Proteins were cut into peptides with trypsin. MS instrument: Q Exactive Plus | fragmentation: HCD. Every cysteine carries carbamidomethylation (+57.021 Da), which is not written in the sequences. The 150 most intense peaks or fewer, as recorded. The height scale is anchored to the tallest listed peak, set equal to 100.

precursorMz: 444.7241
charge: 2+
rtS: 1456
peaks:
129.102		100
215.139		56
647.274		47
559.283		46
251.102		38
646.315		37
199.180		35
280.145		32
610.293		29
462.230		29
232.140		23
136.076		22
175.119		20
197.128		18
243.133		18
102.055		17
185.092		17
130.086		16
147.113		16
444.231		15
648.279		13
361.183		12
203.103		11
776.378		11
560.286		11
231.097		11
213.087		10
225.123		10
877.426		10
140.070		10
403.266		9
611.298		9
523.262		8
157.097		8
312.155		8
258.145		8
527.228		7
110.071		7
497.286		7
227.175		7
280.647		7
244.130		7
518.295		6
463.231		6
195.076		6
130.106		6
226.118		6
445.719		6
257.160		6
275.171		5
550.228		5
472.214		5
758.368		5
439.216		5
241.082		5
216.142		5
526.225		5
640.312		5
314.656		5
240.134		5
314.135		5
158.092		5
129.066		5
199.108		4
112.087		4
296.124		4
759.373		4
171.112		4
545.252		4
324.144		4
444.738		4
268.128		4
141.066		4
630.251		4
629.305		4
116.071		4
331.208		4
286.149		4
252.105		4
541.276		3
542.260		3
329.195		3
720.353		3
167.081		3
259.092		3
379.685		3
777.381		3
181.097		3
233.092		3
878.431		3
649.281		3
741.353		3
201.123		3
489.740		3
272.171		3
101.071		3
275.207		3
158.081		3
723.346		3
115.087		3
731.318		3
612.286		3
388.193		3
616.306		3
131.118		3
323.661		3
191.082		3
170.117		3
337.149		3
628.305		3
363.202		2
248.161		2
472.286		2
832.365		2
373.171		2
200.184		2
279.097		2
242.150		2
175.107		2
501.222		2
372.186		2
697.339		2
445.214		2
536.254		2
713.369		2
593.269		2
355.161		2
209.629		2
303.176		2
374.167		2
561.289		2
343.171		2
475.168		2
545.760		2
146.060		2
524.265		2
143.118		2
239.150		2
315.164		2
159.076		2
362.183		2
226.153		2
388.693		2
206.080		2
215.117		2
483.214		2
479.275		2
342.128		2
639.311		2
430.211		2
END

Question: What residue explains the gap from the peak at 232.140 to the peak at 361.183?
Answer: The difference is 129.043, which corresponds to glutamate (E), residue mass 129.043.

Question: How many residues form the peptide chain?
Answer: 8 residues.

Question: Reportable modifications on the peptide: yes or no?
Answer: No reportable modification.

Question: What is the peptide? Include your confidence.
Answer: ELSPTEGR
Conf.: 99%

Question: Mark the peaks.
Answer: 102.055 [a1]; 112.087 [immonium R-NH3]; 158.092 [y1-NH3]; 175.119 [y1]; 215.139 [a2]; 216.142 [a2 M+1]; 225.123 [b2-H2O]; 232.140 [y2]; 243.133 [b2]; 280.145 [y5++]; 280.647 [y5++ M+1]; 312.155 [b3-H2O]; 314.656 [y6-H2O++]; 323.661 [y6++]; 343.171 [y3-H2O]; 361.183 [y3]; 362.183 [y3 M+1]; 462.230 [y4]; 463.231 [y4 M+1]; 541.276 [y5-H2O]; 542.260 [y5-NH3]; 559.283 [y5]; 560.286 [y5 M+1]; 561.289 [y5 M+2]; 628.305 [y6-H2O]; 646.315 [y6]

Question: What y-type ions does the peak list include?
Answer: y1, y2, y3, y4, y5 and y6.

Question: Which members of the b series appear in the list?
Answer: b2.